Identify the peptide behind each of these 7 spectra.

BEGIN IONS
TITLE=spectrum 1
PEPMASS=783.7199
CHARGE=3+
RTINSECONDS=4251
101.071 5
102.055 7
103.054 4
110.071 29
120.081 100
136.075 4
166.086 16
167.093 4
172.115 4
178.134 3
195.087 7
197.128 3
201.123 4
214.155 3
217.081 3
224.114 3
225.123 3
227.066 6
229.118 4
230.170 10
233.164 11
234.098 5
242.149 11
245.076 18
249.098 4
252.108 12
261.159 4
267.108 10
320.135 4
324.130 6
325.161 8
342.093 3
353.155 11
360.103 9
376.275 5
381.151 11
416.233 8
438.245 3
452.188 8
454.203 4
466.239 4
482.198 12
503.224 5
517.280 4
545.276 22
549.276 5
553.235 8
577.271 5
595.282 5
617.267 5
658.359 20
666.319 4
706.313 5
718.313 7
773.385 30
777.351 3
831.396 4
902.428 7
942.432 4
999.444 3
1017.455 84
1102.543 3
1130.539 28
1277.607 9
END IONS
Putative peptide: [TMT6plex]-GEELDEDLFLQLTGGHEAF
P(correct): 99%
Backbone bonds with an ion: 13 of 18; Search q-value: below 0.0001; Order not fixed by the main ion series: G1-E2, L10-Q11, H16-A18
Peak assignments: imm Q at 101.071, imm E at 102.055, imm H at 110.071, imm F at 120.081, y1 at 166.086, int GH-28 at 167.093, int GH at 195.087, int LD-28 at 201.123, int LQ-28 at 214.155, int DE-28 at 217.081, int DE-18 at 227.066, int LD at 229.118, whole tag at 230.170, int LF-28 at 233.164, int LQ at 242.149, int DE at 245.076, int HE-18 at 249.098, int GGH at 252.108, int LF at 261.159, int HE at 267.108, int GHE at 324.130, int DED-18 at 342.093, int TGGH at 353.155, int DED at 360.103, int GGHE at 381.151, b2 at 416.233, y4 at 503.224, a3 at 517.280, b3 at 545.276, y6 at 617.267, b4 at 658.359, y7 at 718.313, b5 at 773.385, y8 at 831.396, b6 at 902.428, y9-17 at 942.432, b7-18 at 999.444, b7 at 1017.455, a8 at 1102.543, b8 at 1130.539, b9 at 1277.607

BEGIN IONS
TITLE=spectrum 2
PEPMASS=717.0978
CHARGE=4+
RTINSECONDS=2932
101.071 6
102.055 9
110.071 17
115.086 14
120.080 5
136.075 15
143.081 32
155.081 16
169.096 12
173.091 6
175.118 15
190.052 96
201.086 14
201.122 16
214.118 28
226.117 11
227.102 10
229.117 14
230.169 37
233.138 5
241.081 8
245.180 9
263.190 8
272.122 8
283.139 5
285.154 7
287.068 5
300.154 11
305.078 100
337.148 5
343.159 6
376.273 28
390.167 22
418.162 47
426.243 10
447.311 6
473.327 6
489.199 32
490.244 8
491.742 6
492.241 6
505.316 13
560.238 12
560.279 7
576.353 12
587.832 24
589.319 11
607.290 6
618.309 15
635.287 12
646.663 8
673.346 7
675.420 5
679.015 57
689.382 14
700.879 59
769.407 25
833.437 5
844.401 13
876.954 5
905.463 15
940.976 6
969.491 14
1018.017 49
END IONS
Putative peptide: [Acetyl]-M[Oxidation]DLAAAAEPGAGSQHPEVRDEVAEK[TMT6plex]
P(correct): 99%
Backbone bonds with an ion: 18 of 24; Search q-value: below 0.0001; Order not fixed by the main ion series: A6-E8, P16-E17, V18-E21
Peak assignments: imm Q at 101.071, imm E at 102.055, imm H at 110.071, int AA-28 at 115.086, int AA at 143.081, int PG at 155.081, int AE-28 at 173.091, b1 at 190.052, int AE at 201.086, int DL-28 at 201.122, int AAA at 214.118, int PGA at 226.117, int EP at 227.102, int DL at 229.117, whole tag at 230.169, b2-64 at 241.081, int AAE at 272.122, int PGAG at 283.139, int AAAA at 285.154, b2-18 at 287.068, int DLA at 300.154, b2 at 305.078, int AAAE at 343.159, y1 at 376.273, a3 at 390.167, b3 at 418.162, b4 at 489.199, y2 at 505.316, b5 at 560.238, y3 at 576.353, y8(2+) at 587.832, y16(3+) at 646.663, y4 at 675.420, y17(3+) at 679.015, y10(2+) at 700.879, y11(2+) at 769.407, y12(2+) at 833.437, y13(2+) at 876.954, y14(2+) at 905.463, y15(2+) at 940.976, y16(2+) at 969.491, y17(2+) at 1018.017

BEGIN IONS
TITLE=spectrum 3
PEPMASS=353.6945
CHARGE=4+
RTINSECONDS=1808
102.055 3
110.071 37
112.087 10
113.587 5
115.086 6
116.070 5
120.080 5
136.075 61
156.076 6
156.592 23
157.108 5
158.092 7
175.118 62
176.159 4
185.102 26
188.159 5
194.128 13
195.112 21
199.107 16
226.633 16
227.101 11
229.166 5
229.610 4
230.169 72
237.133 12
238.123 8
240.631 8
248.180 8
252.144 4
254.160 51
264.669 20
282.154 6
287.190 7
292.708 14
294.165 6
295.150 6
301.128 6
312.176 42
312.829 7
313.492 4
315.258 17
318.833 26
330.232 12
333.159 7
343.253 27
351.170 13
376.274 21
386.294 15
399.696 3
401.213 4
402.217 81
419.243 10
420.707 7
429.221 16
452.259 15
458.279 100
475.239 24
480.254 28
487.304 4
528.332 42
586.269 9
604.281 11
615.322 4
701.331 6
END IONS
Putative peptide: [TMT6plex]-LDPRPEYHR
P(correct): 99%
Backbone bonds with an ion: 8 of 8; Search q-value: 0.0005; Order not fixed by the main ion series: none
Peak assignments: imm E at 102.055, imm H at 110.071, imm R-17 at 112.087, imm Y at 136.075, y2(2+) at 156.592, y1-18 at 157.108, y1-17 at 158.092, y1 at 175.118, int PE-28 at 199.107, int PE at 227.101, y3-17(2+) at 229.610, whole tag at 230.169, y3(2+) at 238.123, int PR at 254.160, y2-18 at 294.165, y2-17 at 295.150, int YH at 301.128, y2 at 312.176, a1 at 315.258, y7(3+) at 318.833, b1 at 343.253, y5(2+) at 351.170, y6-17(2+) at 420.707, y6(2+) at 429.221, b2 at 458.279, y3 at 475.239, int PRPE at 480.254, y4-18 at 586.269, y4 at 604.281, y5 at 701.331

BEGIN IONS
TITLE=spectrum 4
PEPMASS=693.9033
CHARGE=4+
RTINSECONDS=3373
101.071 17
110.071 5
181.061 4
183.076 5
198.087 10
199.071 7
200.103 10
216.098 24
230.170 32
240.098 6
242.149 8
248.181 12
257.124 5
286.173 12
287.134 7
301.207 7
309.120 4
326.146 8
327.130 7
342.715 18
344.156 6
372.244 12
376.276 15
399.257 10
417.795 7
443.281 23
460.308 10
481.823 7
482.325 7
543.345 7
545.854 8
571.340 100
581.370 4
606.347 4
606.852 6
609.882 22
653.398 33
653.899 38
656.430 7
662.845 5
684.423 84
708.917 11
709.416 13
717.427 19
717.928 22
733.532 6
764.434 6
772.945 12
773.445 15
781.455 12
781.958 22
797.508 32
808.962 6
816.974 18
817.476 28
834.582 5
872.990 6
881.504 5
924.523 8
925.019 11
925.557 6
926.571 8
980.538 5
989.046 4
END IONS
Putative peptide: [TMT6plex]-AAAQLLQSQAQQSGAQQTK[TMT6plex]K[TMT6plex]
P(correct): 99%
Backbone bonds with an ion: 18 of 19; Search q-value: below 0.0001; Order not fixed by the main ion series: S8-Q9
Peak assignments: imm Q at 101.071, int QS-18 at 198.087, int AQ at 200.103, int QS at 216.098, whole tag at 230.170, int QL at 242.149, int QQ at 257.124, int SQA at 287.134, b1 at 301.207, int QSQ-18 at 326.146, int QSQ at 344.156, b2 at 372.244, y1 at 376.276, y3(2+) at 417.795, b3 at 443.281, y4(2+) at 481.823, y4(2+) iso1 at 482.325, a4 at 543.345, y5(2+) at 545.854, b4 at 571.340, y6(2+) at 581.370, y7(2+) at 609.882, y8(2+) at 653.398, y8(2+) iso1 at 653.899, a5 at 656.430, b5 at 684.423, y9-17(2+) at 708.917, y9-17(2+) iso1 at 709.416, y9(2+) at 717.427, y9(2+) iso1 at 717.928, y2 at 733.532, y10-17(2+) at 772.945, y10-17(2+) iso1 at 773.445, y10(2+) at 781.455, y10(2+) iso1 at 781.958, b6 at 797.508, y11(2+) at 816.974, y11(2+) iso1 at 817.476, y3 at 834.582, y13(2+) at 924.523, y13(2+) iso1 at 925.019

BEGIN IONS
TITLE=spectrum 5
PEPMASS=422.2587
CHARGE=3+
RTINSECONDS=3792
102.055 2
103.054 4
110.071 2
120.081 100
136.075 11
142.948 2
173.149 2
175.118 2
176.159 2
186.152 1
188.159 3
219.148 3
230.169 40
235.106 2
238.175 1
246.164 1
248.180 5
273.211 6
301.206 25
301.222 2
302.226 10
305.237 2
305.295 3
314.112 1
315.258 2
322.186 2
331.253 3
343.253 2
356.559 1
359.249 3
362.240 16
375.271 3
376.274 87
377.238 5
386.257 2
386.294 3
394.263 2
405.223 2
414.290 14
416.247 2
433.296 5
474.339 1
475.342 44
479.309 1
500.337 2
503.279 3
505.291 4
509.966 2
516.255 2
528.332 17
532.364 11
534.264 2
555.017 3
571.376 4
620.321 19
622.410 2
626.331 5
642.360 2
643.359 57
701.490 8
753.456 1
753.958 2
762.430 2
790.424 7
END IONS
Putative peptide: [TMT6plex]-ALNDFVK[TMT6plex]
P(correct): 95%
Backbone bonds with an ion: 6 of 6; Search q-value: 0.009; Order not fixed by the main ion series: none
Peak assignments: imm F at 120.081, whole tag at 230.169, y2(2+) at 238.175, a1 at 273.211, b1 at 301.206, y1-17 at 359.249, y1 at 376.274, a2 at 386.294, b2 at 414.290, y2 at 475.342, a3 at 500.337, b3 at 528.332, y3 at 622.410, b4-17 at 626.331, b4 at 643.359, a5 at 762.430, b5 at 790.424

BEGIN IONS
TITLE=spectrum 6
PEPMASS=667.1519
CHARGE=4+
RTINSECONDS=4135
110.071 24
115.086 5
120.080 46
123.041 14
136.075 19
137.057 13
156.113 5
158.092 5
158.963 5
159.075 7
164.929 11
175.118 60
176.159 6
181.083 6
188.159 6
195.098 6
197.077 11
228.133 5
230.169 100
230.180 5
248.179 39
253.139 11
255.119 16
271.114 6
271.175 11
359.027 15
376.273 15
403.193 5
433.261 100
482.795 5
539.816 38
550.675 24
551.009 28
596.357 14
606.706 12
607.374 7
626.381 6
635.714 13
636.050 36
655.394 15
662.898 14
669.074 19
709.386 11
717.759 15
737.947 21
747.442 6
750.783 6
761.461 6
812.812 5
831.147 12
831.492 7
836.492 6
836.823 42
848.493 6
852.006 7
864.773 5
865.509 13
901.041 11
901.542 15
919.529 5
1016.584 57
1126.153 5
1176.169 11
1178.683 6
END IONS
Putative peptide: [TMT6plex]-YK[TMT6plex]DVNITK[TMT6plex]PASVFVQLR
P(correct): 99%
Backbone bonds with an ion: 11 of 16; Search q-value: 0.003; Order not fixed by the main ion series: Y1-D3, T7-K8, V12-F13, Q15-L16
Peak assignments: imm F at 120.080, imm Y at 136.075, y1-17 at 158.092, int AS at 159.075, y1 at 175.118, int NI at 228.133, whole tag at 230.169, y2-17 at 271.175, b3(2+) at 433.261, b4(2+) at 482.795, b5(2+) at 539.816, b8(3+) at 550.675, b8(3+) iso1 at 551.009, b6(2+) at 596.357, b10(3+) at 606.706, b11(3+) at 635.714, precursor-17(4+) at 662.898, b13(3+) at 717.759, y11(2+) at 737.947, b14(3+) at 750.783, y6 at 761.461, y7 at 848.493, b3 at 865.509, y14(2+) at 901.041, y14(2+) iso1 at 901.542, y8 at 919.529, y9 at 1016.584

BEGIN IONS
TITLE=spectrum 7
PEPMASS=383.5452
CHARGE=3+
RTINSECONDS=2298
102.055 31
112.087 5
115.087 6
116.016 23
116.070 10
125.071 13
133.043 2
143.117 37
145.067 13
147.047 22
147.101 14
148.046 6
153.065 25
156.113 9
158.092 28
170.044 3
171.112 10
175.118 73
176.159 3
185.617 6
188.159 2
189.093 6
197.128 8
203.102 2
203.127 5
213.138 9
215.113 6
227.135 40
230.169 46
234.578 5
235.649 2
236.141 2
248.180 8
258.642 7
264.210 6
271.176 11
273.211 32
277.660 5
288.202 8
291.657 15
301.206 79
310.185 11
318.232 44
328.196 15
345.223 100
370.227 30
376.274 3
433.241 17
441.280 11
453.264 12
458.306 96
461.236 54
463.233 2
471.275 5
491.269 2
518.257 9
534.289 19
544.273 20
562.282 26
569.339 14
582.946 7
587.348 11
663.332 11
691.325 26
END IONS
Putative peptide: [TMT6plex]-AC[Carbamidomethyl]TELGIR
P(correct): 99%
Backbone bonds with an ion: 7 of 7; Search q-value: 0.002; Order not fixed by the main ion series: none
Peak assignments: imm E at 102.055, imm R-17 at 112.087, imm C(cam) at 133.043, int LG-28 at 143.117, y1-17 at 158.092, int LG at 171.112, y1 at 175.118, whole tag at 230.169, y2-17 at 271.176, a1 at 273.211, y2 at 288.202, b1 at 301.206, y3-17 at 328.196, y3 at 345.223, a2 at 433.241, y4-17 at 441.280, y4 at 458.306, b2 at 461.236, a3 at 534.289, b3-18 at 544.273, b3 at 562.282, y5-18 at 569.339, y5 at 587.348, a4 at 663.332, b4 at 691.325

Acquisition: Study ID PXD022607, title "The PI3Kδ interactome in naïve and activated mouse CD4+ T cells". Sample from Mus musculus. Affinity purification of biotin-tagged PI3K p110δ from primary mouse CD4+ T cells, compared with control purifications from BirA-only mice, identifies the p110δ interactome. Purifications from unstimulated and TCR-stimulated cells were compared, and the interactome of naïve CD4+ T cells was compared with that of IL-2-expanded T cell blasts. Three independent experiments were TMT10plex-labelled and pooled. Proteins were subjected to digestion with trypsin. For these measurements the instrument was Q Exactive Plus and fragmentation was done by HCD.